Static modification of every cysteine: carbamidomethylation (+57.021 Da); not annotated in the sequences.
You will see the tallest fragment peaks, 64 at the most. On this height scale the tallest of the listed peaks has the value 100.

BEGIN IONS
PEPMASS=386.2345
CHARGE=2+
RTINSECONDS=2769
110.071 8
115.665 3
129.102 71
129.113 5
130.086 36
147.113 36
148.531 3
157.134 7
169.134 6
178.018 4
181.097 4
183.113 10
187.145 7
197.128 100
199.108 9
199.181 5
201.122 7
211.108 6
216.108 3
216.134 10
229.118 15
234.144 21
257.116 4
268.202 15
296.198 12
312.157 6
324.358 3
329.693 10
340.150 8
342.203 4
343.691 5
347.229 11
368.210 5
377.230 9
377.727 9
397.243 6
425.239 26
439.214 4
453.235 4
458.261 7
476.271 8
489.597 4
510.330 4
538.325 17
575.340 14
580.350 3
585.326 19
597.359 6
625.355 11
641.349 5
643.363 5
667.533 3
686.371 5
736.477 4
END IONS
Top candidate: VPDISIK, possible, 40% or something else, possible, 60%
Measured neutral mass: 770.454 Da
Ion assignments: y1 at 147.11, y3 at 347.23, y5 at 575.34, b2 at 197.13, b3 at 312.16, b4 at 425.24, b6 at 625.36, y1-H2O at 129.10, y1-NH3 at 130.09, a2 at 169.13, a4 at 397.24, a6 at 597.36, precursor-H2O^2+ at 377.23, int(IS-H2O) at 183.11, int(IS) at 201.12, int(DI) at 229.12

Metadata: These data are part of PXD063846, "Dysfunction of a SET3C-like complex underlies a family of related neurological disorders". Sample: Mus musculus. The sample: strain: Flp-In T-REx 293; material: cells; genotype: TBLR1 knockout; treatment: bait: wild-type TBLR1-mCherry. Enzyme used for proteolysis: trypsin. Fragmentation type: HCD.